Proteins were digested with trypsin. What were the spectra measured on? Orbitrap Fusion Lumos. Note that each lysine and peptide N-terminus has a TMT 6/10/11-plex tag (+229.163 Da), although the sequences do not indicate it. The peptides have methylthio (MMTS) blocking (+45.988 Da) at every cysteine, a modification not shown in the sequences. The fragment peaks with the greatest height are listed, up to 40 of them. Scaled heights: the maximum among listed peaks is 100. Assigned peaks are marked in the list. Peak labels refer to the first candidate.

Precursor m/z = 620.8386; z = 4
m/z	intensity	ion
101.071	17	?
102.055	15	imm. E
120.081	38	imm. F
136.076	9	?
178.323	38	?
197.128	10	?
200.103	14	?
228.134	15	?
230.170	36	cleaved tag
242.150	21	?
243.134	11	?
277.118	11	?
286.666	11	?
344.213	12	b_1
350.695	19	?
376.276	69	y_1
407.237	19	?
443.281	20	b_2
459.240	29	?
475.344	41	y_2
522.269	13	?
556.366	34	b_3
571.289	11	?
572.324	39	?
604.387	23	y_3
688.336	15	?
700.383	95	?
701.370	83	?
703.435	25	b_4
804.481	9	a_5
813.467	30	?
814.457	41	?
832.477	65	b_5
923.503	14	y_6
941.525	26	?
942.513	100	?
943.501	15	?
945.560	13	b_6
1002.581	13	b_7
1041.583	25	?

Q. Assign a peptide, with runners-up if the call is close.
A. NVIFEIGPTEEVGDFEVK
Posterior probability: 0.99